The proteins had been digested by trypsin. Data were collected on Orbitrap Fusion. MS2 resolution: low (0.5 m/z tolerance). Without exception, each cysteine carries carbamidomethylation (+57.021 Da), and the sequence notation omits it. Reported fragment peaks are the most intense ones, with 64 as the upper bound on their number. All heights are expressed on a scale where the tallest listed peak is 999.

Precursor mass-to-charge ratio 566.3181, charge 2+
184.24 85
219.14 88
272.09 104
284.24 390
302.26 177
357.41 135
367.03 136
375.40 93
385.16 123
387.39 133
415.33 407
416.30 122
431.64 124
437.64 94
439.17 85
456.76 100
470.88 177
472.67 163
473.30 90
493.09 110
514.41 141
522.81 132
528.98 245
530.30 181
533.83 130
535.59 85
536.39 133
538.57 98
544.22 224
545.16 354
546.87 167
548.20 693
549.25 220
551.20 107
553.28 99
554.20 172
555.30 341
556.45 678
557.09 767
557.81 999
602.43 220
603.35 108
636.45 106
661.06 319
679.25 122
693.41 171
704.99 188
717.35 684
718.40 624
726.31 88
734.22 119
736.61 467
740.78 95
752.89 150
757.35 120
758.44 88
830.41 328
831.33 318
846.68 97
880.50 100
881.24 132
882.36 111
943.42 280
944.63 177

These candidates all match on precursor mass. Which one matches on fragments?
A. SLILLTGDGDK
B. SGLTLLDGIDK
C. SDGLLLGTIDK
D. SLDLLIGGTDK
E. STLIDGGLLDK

E, namely STLIDGGLLDK.

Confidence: 99%
Assignments: prec-H2O++ = 557.09 | y7 = 717.35 | b4 = 415.33 | b3-H2O = 284.24 | y5 = 545.16 | y8 = 830.41 | y9 = 943.42 | y6 = 602.43 | b5 = 530.30 | b3 = 302.26 | y10++ = 522.81 | b4 M+1 = 416.30 | b8 = 757.35 | y6 M+1 = 603.35 | y3 = 375.40